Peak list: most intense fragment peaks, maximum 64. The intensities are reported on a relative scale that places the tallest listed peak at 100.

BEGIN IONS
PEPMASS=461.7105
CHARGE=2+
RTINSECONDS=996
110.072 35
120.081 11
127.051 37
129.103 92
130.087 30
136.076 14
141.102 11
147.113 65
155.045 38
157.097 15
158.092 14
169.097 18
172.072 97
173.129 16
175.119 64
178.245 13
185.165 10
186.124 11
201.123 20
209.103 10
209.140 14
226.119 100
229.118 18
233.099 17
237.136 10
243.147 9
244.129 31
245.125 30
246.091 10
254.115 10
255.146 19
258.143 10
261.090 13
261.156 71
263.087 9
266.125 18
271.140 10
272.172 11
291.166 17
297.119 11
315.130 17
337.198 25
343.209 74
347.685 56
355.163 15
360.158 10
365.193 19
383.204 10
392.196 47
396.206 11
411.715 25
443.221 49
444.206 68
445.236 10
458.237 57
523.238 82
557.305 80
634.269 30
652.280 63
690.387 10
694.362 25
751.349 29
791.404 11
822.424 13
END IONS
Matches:
- GNVEMMNK (confidence 0.99)
Molecular formula: C36H63N11O13S2
Monoisotopic mass: 921.4048 Da
Order not shown by the fragments: G1-N2
Assigned peaks:
- 129.103: y(1)-H2O
- 130.087: y(1)-NH3
- 147.113: y(1)
- 155.045: b(2)-NH3
- 172.072: b(2)
- 243.147: a(3)
- 244.129: y(2)-NH3
- 254.115: b(3)-NH3
- 261.156: y(2)
- 271.140: b(3)
- 360.158: internal-VEM
- 392.196: y(3)
- 523.238: y(4)
- 634.269: y(5)-H2O
- 652.280: y(5)
- 751.349: y(6)

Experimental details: Sample: Moorella thermoacetica ATCC 39073. The proteins underwent trypsin digestion. Instrument and fragmentation method: Orbitrap Fusion Lumos, HCD.